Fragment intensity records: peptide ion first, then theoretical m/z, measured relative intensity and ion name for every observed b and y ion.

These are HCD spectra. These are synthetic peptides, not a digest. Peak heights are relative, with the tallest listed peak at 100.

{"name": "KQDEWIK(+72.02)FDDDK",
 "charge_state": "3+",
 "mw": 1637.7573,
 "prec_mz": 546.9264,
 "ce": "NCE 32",
 "mz": [639.262, 839.378, 687.310, 262.140, 492.194, 147.113, 800.394, 377.167, 501.230, 372.188, 420.193, 257.161, 344.158, 689.320, 1000.510, 952.462, 476.735, 634.296, 189.087, 500.759, 246.600, 1262.605],
 "y": [100, 85, 81, 56, 44, 37, 32, 28, 21, 18, 14, 12, 7, 5, 5, 4, 4, 2, 2, 2, 1, 1],
 "annotation": ["y5", "y6", "b5", "y2", "y4", "y1", "b6", "y3", "b4", "b3", "y6(2+)", "b2", "b5(2+)", "b10(2+)", "b7", "y7", "y7(2+)", "y9(2+)", "y3(2+)", "b7(2+)", "y4(2+)", "b9"]}

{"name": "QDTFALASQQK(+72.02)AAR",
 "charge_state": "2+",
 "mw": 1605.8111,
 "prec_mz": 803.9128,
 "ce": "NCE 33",
 "mz": [931.496, 1044.580, 860.458, 1115.617, 1262.685, 244.093, 1363.733, 345.140, 175.119, 773.426, 645.368, 317.193, 517.309, 563.246, 1478.760, 246.156, 492.209, 676.330, 747.367],
 "y": [100, 64, 64, 51, 25, 18, 15, 13, 12, 12, 10, 8, 7, 6, 4, 4, 2, 1, 1],
 "annotation": ["y8", "y9", "y7", "y10", "y11", "b2", "y12", "b3", "y1", "y6", "y5", "y3", "y4", "b5", "y13", "y2", "b4", "b6", "b7"]}

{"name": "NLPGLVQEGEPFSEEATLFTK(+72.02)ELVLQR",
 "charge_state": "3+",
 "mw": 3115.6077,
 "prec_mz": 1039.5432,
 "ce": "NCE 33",
 "mz": [1205.689, 416.262, 1058.620, 515.330, 757.457, 957.573, 1037.526, 175.119, 303.178, 628.414, 495.293, 1318.773, 1419.821, 594.361, 228.134, 1490.858, 851.462, 722.420, 1281.647, 382.208, 325.187, 1619.900, 1497.722, 529.814, 908.484, 1368.679, 603.348, 479.290, 1626.765, 1835.975, 1697.802, 1748.943, 1798.849, 1134.579, 1911.933, 1245.108],
 "y": [100, 88, 68, 67, 48, 41, 36, 36, 33, 32, 26, 24, 22, 19, 13, 9, 9, 8, 8, 6, 4, 4, 4, 3, 3, 3, 2, 2, 2, 1, 1, 1, 1, 1, 1, 1],
 "annotation": ["y9", "y3", "y8", "y4", "y6", "y7", "b10", "y1", "y2", "y5", "b5", "y10", "y11", "b6", "b2", "y12", "b8", "b7", "b12", "b4", "b3", "y13", "b14", "y8(2+)", "b9", "b13", "y9(2+)", "y7(2+)", "b15", "y15", "b16", "y14", "b17", "b11", "b18", "b22(2+)"]}

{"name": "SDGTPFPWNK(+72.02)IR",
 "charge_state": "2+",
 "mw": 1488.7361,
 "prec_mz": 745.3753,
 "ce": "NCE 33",
 "mz": [885.494, 1129.615, 443.251, 1032.562, 203.066, 260.088, 602.362, 788.441, 175.119, 361.135, 516.785, 565.311, 488.319, 288.203, 1287.684, 458.188, 605.257, 1230.663, 615.835],
 "y": [100, 86, 30, 15, 13, 12, 10, 9, 7, 7, 4, 4, 3, 3, 2, 1, 1, 1, 1],
 "annotation": ["y6", "y8", "y6(2+)", "y7", "b2", "b3", "y4", "y5", "y1", "b4", "y7(2+)", "y8(2+)", "y3", "y2", "y10", "b5", "b6", "y9", "y9(2+)"]}

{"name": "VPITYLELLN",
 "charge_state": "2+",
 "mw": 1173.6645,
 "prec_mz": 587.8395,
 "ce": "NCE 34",
 "mz": [133.061, 816.450, 246.145, 687.408, 574.324, 197.128, 929.534, 411.260, 310.213],
 "y": [100, 47, 18, 16, 12, 11, 10, 9, 7],
 "annotation": ["y1", "b7", "y2", "b6", "b5", "b2", "b8", "b4", "b3"]}

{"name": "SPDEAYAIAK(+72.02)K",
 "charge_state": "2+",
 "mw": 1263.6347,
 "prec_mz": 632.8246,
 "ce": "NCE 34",
 "mz": [347.229, 765.451, 418.266, 1080.557, 836.488, 147.113, 602.387, 185.092, 300.119, 965.530, 531.350, 429.162, 500.199, 589.309, 383.229, 734.299],
 "y": [100, 98, 94, 79, 79, 72, 69, 63, 61, 50, 41, 39, 33, 25, 14, 10],
 "annotation": ["y2", "y6", "y3", "y9", "y7", "y1", "y5", "b2", "b3", "y8", "y4", "b4", "b5", "y10(2+)", "y6(2+)", "b7"]}

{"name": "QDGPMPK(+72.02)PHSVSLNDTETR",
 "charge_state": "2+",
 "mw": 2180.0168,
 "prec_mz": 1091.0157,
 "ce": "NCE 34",
 "mz": [1355.655, 1652.824, 506.257, 1121.543, 276.167, 935.443, 678.331, 175.119, 969.473, 1258.602, 826.916, 1034.511],
 "y": [100, 28, 27, 25, 21, 20, 19, 17, 16, 13, 10, 10],
 "annotation": ["y12", "y14", "y4", "y10", "y2", "y8", "y12(2+)", "y1", "y17(2+)", "y11", "y14(2+)", "y9"]}

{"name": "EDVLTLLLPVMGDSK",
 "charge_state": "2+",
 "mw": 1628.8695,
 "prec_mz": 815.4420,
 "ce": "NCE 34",
 "mz": [733.355, 846.439, 245.077, 537.234, 959.523, 344.145, 1173.655, 1072.607, 406.193, 234.145, 1286.739, 558.277, 457.229, 671.361, 636.302, 349.172, 147.113, 784.445],
 "y": [100, 41, 40, 31, 28, 26, 21, 17, 15, 11, 6, 6, 5, 5, 4, 4, 4, 2],
 "annotation": ["y7", "y8", "b2", "y5", "y9", "b3", "y11", "y10", "y4", "y2", "y12", "b5", "b4", "b6", "y6", "y3", "y1", "b7"]}

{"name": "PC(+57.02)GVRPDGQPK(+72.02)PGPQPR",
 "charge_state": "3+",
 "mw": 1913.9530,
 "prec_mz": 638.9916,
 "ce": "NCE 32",
 "mz": [651.357, 829.442, 948.526, 474.767, 326.182, 315.112, 420.195, 426.240, 839.383, 1133.606, 272.172, 554.305, 175.119, 497.283, 709.846, 673.347, 1064.494, 1264.610, 632.809, 800.931, 851.473, 567.307],
 "y": [100, 20, 13, 8, 8, 8, 5, 4, 4, 4, 3, 3, 3, 3, 2, 2, 1, 1, 1, 1, 1, 1],
 "annotation": ["y6", "y15(2+)", "y8", "y8(2+)", "y6(2+)", "b3", "b8(2+)", "y7(2+)", "b8", "y10", "y2", "y5", "y1", "y4", "b13(2+)", "y12(2+)", "b10", "b11", "b11(2+)", "y14(2+)", "y7", "y10(2+)"]}

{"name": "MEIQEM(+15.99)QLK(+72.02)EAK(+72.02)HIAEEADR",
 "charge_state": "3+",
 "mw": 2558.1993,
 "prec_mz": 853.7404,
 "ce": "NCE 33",
 "mz": [261.090, 690.305, 940.448, 803.389, 770.884, 1211.601, 1340.644, 175.119, 1540.760, 1029.494, 490.226, 374.174, 1140.564, 827.426, 964.973, 670.826, 470.728, 619.268, 361.183, 891.455, 606.304, 1653.844, 1093.523, 810.386, 570.786, 1150.065, 502.233, 631.276, 290.146, 906.370, 1035.498, 1781.903, 1348.612],
 "y": [100, 51, 50, 38, 29, 29, 28, 25, 18, 18, 18, 17, 17, 15, 13, 13, 13, 12, 11, 10, 9, 7, 7, 6, 6, 6, 5, 5, 4, 3, 3, 2, 2],
 "annotation": ["b2", "y6", "y8", "y7", "y12(2+)", "y10", "y11", "y1", "y12", "y16(2+)", "y4", "b3", "y9", "y13(2+)", "y15(2+)", "y11(2+)", "y8(2+)", "y5", "y3", "y14(2+)", "y10(2+)", "y13", "y17(2+)", "b12(2+)", "y9(2+)", "y18(2+)", "b4", "b5", "y2", "b7", "b16(2+)", "y14", "b10"]}

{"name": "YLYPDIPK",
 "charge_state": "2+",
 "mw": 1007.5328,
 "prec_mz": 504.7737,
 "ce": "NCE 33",
 "mz": [244.166, 569.329, 732.393, 277.155, 147.113, 357.250, 845.477, 285.168, 472.277, 366.700],
 "y": [100, 54, 50, 42, 18, 16, 9, 8, 6, 3],
 "annotation": ["y2", "y5", "y6", "b2", "y1", "y3", "y7", "y5(2+)", "y4", "y6(2+)"]}